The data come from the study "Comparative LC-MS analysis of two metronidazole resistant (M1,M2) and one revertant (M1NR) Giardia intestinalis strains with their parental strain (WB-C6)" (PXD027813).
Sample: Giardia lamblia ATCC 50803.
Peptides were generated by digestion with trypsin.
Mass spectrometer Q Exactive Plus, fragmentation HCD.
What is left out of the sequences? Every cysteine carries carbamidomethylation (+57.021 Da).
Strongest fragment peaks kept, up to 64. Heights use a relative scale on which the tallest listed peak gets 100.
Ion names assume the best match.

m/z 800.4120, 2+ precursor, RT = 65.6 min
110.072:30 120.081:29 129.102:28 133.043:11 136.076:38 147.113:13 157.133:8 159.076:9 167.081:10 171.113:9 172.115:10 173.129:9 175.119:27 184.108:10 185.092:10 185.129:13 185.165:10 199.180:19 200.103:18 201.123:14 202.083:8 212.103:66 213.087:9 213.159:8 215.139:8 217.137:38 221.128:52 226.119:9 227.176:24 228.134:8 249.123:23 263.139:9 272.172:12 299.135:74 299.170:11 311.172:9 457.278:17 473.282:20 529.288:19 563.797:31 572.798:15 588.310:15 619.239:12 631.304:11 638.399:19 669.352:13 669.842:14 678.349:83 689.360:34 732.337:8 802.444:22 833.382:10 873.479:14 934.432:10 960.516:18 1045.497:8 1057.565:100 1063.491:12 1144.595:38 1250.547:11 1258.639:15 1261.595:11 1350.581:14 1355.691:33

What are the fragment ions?
175.119 (y1+), 473.282 (y4+), 588.310 (y5+), 689.360 (y6+), 802.444 (y7+), 873.479 (y8+), 960.516 (y9+), 1057.565 (y10+), 529.288 (y10++), 1144.595 (y11+), 572.798 (y11++), 1258.639 (y12+), 1355.691 (y13+), 678.349 (y13++), 563.797 (y11-H2O++), 669.842 (y13-NH3++), 217.137 (a2+), 157.133 (AL-CO internal), 159.076 (SA internal), 167.081 (SP-H2O internal), 184.108 (PN-CO internal), 185.092 (SP internal), 185.129 (AL internal), 202.083 (NS internal), 212.103 (PN internal), 215.139 (LT internal), 228.134 (IN internal), 299.135 (PNS internal), 299.170 (INA internal)

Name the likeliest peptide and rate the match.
{"MIPNSPSALTDINAR": "confident"}

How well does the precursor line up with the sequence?
That is an error of +0.5 ppm, since the calculated m/z is 800.4116.